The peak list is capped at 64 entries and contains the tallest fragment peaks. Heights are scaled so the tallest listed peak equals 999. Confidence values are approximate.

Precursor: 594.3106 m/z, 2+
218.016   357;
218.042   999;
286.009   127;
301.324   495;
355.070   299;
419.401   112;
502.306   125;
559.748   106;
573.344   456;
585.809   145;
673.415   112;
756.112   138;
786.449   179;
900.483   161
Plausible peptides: {"[+42.0106]-SGTNNVAQARK": "good"}
Molecular formula: C47H82N18O18 | Calculated monoisotopic mass: 1186.6054 Da | Precursor error: +1.0 ppm | Intensity explained: 24% | Bond coverage: 4 of 10 | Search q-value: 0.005 | Protein: Guanine nucleotide-binding protein G(I)/G(S)/G(O) subunit gamma-7 (Gng7, Q61016) | Residues: 2-12 | Protein's organism: Mus musculus | Precursor neutral mass: 1186.607 Da | Order not shown by the fragments: S1-T3, N5-V6, Q8-K11
Peak labels:
502.31	y(4)
573.34	y(5)
786.45	y(7)
900.48	y(8)

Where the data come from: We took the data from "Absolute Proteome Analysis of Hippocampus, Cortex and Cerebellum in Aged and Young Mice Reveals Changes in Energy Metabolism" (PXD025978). Organism(s): Mus musculus. Experimental condition: strain: C57BL/10J; extract: SDS lysate, MED FASP LysC and trypsin digest. enzyme=trypsin. The instrument in this experiment was Q Exactive HF; ions were fragmented by HCD.